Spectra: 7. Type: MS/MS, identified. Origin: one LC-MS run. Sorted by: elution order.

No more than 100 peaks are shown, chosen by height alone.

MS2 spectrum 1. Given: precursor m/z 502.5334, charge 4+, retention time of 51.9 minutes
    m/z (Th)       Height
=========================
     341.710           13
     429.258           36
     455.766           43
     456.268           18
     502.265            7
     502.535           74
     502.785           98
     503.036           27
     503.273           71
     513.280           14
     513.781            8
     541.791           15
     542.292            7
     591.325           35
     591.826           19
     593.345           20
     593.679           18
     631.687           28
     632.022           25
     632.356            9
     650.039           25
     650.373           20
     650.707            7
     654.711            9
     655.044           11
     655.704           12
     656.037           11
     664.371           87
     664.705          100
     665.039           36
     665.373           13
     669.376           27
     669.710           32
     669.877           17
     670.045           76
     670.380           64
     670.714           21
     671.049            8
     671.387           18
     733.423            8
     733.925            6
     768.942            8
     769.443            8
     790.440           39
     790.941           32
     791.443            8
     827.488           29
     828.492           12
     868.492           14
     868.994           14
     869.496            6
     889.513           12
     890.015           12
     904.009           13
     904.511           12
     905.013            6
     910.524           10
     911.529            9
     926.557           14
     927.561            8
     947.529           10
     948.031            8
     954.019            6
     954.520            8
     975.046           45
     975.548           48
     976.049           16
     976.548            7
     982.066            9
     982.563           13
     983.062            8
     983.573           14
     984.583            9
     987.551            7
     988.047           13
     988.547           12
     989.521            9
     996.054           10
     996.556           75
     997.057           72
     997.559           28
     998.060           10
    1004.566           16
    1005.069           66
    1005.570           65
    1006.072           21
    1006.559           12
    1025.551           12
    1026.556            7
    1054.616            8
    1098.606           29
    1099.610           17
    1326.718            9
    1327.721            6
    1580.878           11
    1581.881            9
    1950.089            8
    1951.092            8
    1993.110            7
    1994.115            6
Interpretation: SPARRPEVDGVRKALQDL
Confidence: 98%
Assignments: 502.79 [precursor^4 M+1] | 502.54 [precursor^4] | 455.77 [c8^2] | 790.44 [z14^2] | 429.26 [c4] | 591.33 [c11^2] | 669.71 [precursor^3] | 790.94 [z14^2 M+1] | 827.49 [z7] | 1098.61 [z10] | 631.69 [c17^3] | 503.04 [precursor^4 M+2] | 632.02 [c17^3 M+1] | 593.35 [c16^3] | 591.83 [c11^2 M+1] | 593.68 [c16^3 M+1] | 456.27 [c8^2 M+1] | 1099.61 [z10+H] | 541.79 [c10^2] | 868.99 [z15^2 M+1] | 513.28 [c9^2] | 868.49 [z15^2] | 926.56 [z8] | 341.71 [c6^2] | 904.01 [z16^2] | 889.51 [c16^2] | 890.02 [c16^2 M+1] | 828.49 [z7+H] | 904.51 [z16^2 M+1] | 1025.55 [c9] | 1580.88 [z14+H] | 910.52 [c8] | 984.58 [z9+H] | 1326.72 [z12] | 911.53 [c8 M+1] | 1581.88 [z14+H M+1] | 632.36 [c17^3 M+2] | 791.44 [z14^2 M+2] | 768.94 [c14^2] | 927.56 [z8+H] | 769.44 [c14^2 M+1] | 733.42 [c13^2] | 513.78 [c9^2 M+1] | 542.29 [c10^2 M+1] | 1026.56 [c9 M+1] | 869.50 [z15^2 M+2] | 1327.72 [z12+H] | 905.01 [z16^2 M+2] | 733.93 [c13^2 M+1]

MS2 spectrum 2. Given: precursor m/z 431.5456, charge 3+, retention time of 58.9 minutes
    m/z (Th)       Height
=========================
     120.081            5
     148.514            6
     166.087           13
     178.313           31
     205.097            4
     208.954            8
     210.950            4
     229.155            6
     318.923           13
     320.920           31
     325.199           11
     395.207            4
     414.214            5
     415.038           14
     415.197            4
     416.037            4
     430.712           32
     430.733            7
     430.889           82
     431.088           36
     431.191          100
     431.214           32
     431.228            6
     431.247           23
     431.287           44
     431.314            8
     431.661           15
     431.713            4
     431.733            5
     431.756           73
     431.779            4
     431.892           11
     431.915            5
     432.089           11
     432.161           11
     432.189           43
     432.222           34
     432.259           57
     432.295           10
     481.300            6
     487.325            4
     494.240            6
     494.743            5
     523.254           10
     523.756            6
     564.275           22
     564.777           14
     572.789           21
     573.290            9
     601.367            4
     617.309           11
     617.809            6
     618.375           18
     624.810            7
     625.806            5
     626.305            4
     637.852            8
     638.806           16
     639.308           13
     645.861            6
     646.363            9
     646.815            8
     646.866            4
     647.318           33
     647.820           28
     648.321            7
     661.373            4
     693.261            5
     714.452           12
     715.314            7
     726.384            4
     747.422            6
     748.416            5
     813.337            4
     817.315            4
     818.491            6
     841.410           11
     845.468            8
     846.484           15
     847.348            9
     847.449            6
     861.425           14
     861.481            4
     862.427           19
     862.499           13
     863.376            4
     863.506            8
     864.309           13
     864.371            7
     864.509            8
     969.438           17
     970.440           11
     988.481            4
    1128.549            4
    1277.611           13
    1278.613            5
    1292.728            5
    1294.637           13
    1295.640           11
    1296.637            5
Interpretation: IHGRNMDFGVF
Confidence: 99%
Assignments: 564.28 [b10^2] | 572.79 [c10^2] | 969.44 [z8] | 564.78 [b10^2 M+1] | 166.09 [y1] | 325.20 [c3] | 841.41 [c7] | 970.44 [z8+H] | 523.25 [c9^2] | 573.29 [c10^2 M+1] | 646.82 [precursor^2] | 715.31 [y6] | 481.30 [c4] | 523.76 [c9^2 M+1] | 120.08 [Imm-F] | 726.38 [c6] | 813.34 [z7] | 988.48 [c8]

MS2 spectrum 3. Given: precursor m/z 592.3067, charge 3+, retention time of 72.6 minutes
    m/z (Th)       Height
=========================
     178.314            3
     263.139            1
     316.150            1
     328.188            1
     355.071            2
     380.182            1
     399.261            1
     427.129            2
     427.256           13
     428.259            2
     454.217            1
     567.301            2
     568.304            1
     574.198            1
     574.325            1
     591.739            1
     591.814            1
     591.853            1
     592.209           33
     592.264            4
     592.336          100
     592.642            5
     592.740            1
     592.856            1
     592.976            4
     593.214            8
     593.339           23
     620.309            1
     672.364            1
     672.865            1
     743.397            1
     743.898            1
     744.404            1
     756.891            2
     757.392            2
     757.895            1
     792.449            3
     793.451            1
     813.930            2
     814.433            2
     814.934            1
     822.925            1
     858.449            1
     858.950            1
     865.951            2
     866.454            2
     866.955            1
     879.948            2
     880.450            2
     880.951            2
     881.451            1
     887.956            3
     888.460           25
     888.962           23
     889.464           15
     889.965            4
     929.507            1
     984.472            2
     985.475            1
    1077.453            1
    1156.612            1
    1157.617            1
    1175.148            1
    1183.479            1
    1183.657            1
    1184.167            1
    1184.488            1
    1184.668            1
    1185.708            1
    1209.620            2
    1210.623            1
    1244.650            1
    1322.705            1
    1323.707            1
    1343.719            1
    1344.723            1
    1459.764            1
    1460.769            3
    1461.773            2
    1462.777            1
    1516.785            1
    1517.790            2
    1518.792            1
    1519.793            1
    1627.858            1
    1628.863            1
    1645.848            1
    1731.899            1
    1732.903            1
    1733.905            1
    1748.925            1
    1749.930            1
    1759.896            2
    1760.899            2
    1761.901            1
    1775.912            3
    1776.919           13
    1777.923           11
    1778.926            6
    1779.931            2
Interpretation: NQGHIKPHIDSVWPF
Confidence: 99%
Assignments: 887.96 [precursor^2] | 1460.77 [z12+H] | 792.45 [c7] | 813.93 [c14^2] | 1461.77 [z12+H M+1] | 814.43 [c14^2 M+1] | 984.47 [z8] | 757.39 [b13^2 M+1] | 1209.62 [z10] | 567.30 [c5] | 756.89 [b13^2] | 1517.79 [z13+H] | 263.14 [y2] | 985.48 [z8+H] | 316.15 [c3-H] | 1516.79 [z13] | 1518.79 [z13+H M+1] | 1210.62 [z10+H] | 814.93 [c14^2 M+2] | 1459.76 [z12] | 454.22 [c4] | 1462.78 [z12+H M+2] | 793.45 [c7 M+1] | 822.93 [z14^2] | 1323.71 [z11+H] | 1157.62 [c10] | 1322.71 [z11] | 757.90 [b13^2 M+2] | 672.36 [c12^2] | 1343.72 [c12] | 620.31 [z5+H] | 672.87 [c12^2 M+1] | 1244.65 [c11] | 1156.61 [c10-H] | 1645.85 [z14+H] | 1344.72 [c12 M+1] | 568.30 [c5 M+1] | 929.51 [c8] | 1519.79 [z13+H M+2]

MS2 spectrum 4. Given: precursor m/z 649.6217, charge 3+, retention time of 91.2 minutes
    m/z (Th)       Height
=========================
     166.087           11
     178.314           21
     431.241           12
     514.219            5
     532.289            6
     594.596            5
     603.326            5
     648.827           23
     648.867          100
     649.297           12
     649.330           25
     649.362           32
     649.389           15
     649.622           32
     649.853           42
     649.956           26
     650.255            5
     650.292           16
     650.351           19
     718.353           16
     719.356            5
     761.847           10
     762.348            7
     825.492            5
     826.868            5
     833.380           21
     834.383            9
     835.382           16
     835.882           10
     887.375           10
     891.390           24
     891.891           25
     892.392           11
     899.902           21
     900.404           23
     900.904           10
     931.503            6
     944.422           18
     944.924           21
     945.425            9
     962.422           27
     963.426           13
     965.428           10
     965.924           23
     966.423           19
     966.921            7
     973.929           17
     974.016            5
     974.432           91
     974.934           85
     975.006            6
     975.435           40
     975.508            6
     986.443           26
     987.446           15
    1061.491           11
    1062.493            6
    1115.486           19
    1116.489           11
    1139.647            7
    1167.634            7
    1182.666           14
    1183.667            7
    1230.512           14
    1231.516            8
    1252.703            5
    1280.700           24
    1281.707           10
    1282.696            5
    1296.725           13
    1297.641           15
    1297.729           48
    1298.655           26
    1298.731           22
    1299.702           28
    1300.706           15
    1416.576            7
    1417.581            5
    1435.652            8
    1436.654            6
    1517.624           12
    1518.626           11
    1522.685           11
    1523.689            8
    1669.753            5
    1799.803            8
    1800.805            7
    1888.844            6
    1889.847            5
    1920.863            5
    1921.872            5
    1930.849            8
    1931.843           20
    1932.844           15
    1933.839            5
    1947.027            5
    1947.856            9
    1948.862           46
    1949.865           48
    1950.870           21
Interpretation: YIHTADDEVKMDSFEF
Confidence: 99%
Assignments: 649.62 [precursor^3] | 649.96 [precursor^3 M+1] | 986.44 [z8] | 891.89 [b15^2 M+1] | 891.39 [b15^2] | 900.40 [c15^2 M+1] | 833.38 [c7] | 899.90 [c15^2] | 1115.49 [z9] | 973.93 [precursor^2] | 650.29 [precursor^3 M+2] | 835.38 [c14^2] | 718.35 [c6] | 987.45 [z8+H] | 1230.51 [z10] | 431.24 [c3] | 1517.62 [z13] | 1061.49 [c9] | 1522.69 [c13] | 892.39 [b15^2 M+2] | 1518.63 [z13+H] | 166.09 [y1] | 1116.49 [z9+H] | 887.38 [z7] | 835.88 [c14^2 M+1] | 900.90 [c15^2 M+2] | 761.85 [c13^2] | 834.38 [c7 M+1] | 1523.69 [c13 M+1] | 1231.52 [z10+H] | 1435.65 [c12] | 1416.58 [z12] | 762.35 [c13^2 M+1] | 532.29 [c4] | 1062.49 [c9 M+1] | 1436.65 [c12 M+1] | 1417.58 [z12+H] | 826.87 [b14^2] | 719.36 [c6 M+1] | 1669.75 [c14] | 603.33 [c5] | 514.22 [z4+H]

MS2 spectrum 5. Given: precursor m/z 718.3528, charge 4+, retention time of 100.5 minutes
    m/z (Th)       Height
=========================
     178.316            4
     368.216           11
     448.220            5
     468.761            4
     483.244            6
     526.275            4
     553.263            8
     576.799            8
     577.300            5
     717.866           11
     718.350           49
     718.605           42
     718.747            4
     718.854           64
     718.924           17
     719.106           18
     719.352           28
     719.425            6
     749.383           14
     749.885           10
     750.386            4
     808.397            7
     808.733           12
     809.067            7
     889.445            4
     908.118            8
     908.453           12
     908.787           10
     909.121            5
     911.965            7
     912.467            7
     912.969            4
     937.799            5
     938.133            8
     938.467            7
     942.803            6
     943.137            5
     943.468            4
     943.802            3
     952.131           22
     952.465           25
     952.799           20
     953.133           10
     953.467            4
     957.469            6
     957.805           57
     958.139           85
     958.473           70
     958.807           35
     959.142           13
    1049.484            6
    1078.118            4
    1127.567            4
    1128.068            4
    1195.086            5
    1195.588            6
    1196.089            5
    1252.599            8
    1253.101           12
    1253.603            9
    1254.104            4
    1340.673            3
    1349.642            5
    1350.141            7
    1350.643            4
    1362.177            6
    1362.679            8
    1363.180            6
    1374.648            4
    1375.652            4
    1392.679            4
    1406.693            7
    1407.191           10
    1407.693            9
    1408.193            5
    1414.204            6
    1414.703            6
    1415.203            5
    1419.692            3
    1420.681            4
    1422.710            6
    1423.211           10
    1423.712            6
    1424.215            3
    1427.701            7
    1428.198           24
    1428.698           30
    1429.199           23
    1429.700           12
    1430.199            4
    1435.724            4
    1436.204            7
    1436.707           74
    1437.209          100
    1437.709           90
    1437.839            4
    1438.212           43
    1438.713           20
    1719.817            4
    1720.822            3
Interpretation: RHGDRSPIDTFPTDPIKESSWPQGF
Confidence: 99%
Assignments: 718.85 [precursor^4 M+2] | 718.35 [precursor^4] | 718.61 [precursor^4 M+1] | 719.11 [precursor^4 M+3] | 749.38 [c13^2] | 1253.10 [z22^2 M+1] | 908.45 [c24^3 M+1] | 808.73 [b21^3 M+1] | 368.22 [c3] | 749.89 [c13^2 M+1] | 908.79 [c24^3 M+2] | 1253.60 [z22^2 M+2] | 1252.60 [z22^2] | 576.80 [c10^2] | 908.12 [c24^3] | 808.40 [b21^3] | 1350.14 [z24^2 M+1] | 809.07 [b21^3 M+2] | 912.47 [c16^2 M+1] | 911.97 [c16^2] | 483.24 [c4] | 1195.59 [z21^2 M+1] | 957.47 [precursor^3] | 1049.48 [z9] | 448.22 [y4] | 577.30 [c10^2 M+1] | 1349.64 [z24^2] | 909.12 [c24^3 M+3] | 1196.09 [z21^2 M+2] | 1195.09 [z21^2] | 750.39 [c13^2 M+2] | 1350.64 [z24^2 M+2] | 1374.65 [z12] | 1127.57 [c20^2] | 1375.65 [z12+H] | 526.28 [c9^2] | 468.76 [c8^2] | 1128.07 [c20^2 M+1] | 1254.10 [z22^2 M+3] | 1719.82 [z15] | 912.97 [c16^2 M+2] | 1720.82 [z15+H]

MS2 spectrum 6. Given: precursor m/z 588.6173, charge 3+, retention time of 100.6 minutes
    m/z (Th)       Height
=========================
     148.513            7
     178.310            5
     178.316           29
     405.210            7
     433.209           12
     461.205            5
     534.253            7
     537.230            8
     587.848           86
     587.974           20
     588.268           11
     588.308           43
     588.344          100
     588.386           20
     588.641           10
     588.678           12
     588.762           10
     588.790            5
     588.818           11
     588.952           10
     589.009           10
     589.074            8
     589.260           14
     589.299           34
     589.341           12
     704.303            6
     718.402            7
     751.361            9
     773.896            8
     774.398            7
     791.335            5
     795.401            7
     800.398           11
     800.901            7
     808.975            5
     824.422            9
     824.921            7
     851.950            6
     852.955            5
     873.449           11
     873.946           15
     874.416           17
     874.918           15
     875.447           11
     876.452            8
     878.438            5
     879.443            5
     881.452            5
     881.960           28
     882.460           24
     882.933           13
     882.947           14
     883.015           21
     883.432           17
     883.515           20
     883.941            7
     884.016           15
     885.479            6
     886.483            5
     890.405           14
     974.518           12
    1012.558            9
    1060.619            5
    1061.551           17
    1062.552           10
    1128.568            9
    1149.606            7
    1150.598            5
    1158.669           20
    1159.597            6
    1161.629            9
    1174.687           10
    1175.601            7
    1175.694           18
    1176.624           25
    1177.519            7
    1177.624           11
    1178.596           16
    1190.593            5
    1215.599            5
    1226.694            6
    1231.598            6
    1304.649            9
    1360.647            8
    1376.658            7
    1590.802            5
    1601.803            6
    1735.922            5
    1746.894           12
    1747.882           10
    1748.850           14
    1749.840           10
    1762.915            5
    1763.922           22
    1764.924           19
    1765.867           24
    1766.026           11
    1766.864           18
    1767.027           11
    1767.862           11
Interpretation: SVNSELVEVSESAPPGY
Confidence: 99%
Assignments: 1061.55 [c10] | 890.41 [z9] | 974.52 [c9] | 433.21 [y4] | 1062.55 [c10 M+1] | 1360.65 [z13] | 534.25 [c5] | 1376.66 [y13] | 405.21 [c4] | 704.30 [z7] | 1231.60 [z12] | 791.34 [z8] | 1190.59 [c11]

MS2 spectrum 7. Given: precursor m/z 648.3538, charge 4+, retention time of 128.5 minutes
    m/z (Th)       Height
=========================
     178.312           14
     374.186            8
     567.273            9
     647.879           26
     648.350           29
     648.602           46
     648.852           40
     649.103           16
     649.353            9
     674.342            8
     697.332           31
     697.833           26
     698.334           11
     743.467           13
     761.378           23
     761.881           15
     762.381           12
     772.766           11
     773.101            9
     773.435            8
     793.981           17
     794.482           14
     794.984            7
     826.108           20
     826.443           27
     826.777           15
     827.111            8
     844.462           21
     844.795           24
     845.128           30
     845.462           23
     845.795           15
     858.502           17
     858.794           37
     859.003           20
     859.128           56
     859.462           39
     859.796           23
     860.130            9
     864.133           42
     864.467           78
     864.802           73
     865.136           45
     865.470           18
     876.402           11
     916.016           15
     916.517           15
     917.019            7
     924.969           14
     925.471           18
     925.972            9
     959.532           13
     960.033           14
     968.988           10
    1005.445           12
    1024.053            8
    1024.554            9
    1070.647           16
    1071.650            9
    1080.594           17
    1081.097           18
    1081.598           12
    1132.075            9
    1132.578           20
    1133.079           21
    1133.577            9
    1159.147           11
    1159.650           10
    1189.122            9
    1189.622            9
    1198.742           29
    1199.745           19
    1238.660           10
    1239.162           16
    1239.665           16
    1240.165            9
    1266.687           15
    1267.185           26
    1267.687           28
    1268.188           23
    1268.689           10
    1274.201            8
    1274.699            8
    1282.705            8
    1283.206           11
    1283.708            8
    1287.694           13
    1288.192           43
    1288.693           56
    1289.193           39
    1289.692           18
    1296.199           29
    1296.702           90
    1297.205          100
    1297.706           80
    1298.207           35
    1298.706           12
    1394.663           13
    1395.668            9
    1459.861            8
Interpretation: VVLDVISLVDKYPKEDSEIRC[Carbamidomethyl]L
Confidence: 99%
Assignments: 864.47 [precursor^3 M+1] | 864.80 [precursor^3 M+2] | 648.60 [precursor^4 M+1] | 865.14 [precursor^3 M+3] | 864.13 [precursor^3] | 648.85 [precursor^4 M+2] | 697.33 [z11^2] | 1198.74 [c11] | 648.35 [precursor^4] | 826.44 [c21^3 M+1] | 697.83 [z11^2 M+1] | 761.38 [z6] | 1133.08 [z19^2 M+2] | 826.11 [c21^3] | 1132.58 [z19^2 M+1] | 1199.75 [c11 M+1] | 925.47 [z15^2 M+1] | 1081.10 [c19^2 M+1] | 1080.59 [c19^2] | 793.98 [c14^2] | 1239.67 [c21^2 M+2] | 649.10 [precursor^4 M+3] | 1239.16 [c21^2 M+1] | 1070.65 [c10] | 916.02 [c16^2] | 916.52 [c16^2 M+1] | 826.78 [c21^3 M+2] | 924.97 [z15^2] | 794.48 [c14^2 M+1] | 960.03 [c17^2 M+1] | 743.47 [c7] | 1394.66 [z11+H] | 959.53 [c17^2] | 1005.45 [z8] | 1081.60 [c19^2 M+2] | 762.38 [z6+H] | 772.77 [c20^3] | 876.40 [z7] | 698.33 [z11^2 M+2] | 1238.66 [c21^2] | 773.10 [c20^3 M+1] | 1240.17 [c21^2 M+3] | 1133.58 [z19^2 M+3] | 1071.65 [c10 M+1] | 1132.08 [z19^2] | 925.97 [z15^2 M+2] | 1395.67 [z11+H M+1] | 567.27 [z9^2] | 1024.55 [c18^2 M+1] | 827.11 [c21^3 M+3] | 773.44 [c20^3 M+2] | 674.34 [z5] | 1024.05 [c18^2] | 794.98 [c14^2 M+2] | 917.02 [c16^2 M+2]

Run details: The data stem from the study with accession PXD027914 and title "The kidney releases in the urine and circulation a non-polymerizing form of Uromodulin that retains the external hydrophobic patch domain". The sample analysed here came from Homo sapiens. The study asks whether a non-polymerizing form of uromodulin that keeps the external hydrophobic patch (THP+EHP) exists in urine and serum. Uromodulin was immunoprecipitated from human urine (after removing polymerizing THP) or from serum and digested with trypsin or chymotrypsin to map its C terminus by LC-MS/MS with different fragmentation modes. Conditions of this sample: method: Orbitrap Fusion Lumos, chymotrypsin digest, EThcD. The protein sample was treated with chymotrypsin for digestion. The method of fragmentation was EThcD.